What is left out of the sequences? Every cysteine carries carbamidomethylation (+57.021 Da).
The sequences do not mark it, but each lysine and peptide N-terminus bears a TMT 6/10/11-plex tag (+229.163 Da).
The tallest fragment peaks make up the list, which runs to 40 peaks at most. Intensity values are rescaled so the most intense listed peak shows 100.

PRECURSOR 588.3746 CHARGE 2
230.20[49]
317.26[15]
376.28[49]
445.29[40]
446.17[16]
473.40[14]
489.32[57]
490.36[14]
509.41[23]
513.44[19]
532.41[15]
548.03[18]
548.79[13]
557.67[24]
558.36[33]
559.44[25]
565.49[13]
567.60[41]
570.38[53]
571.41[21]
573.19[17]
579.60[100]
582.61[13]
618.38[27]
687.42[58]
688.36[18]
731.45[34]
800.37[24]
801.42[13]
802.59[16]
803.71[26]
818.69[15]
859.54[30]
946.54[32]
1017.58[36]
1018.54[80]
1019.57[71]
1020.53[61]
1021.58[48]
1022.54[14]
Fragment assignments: 376.28 (y1), 618.38 (y3), 731.45 (y4), 802.59 (y5), 859.54 (y6), 317.26 (b1), 445.29 (b3), 558.36 (b4), 800.37 (b6), 579.60 (prec-H2O^2), 446.17 (b3 M+1), 801.42 (b6 M+1)
Peptide call: SGAIIEK
Match confidence: 50%
Other candidates: SGAIEIK, 45%
The order of two neighbouring residues is in doubt.

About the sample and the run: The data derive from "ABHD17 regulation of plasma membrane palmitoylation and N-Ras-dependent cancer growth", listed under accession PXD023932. This one is from Homo sapiens. Conditions of this sample: strain: OCI-AML3; material: cells. The peptides result from digestion with trypsin. Peptides were fragmented with CID. MS2 resolution: low (0.5 m/z tolerance).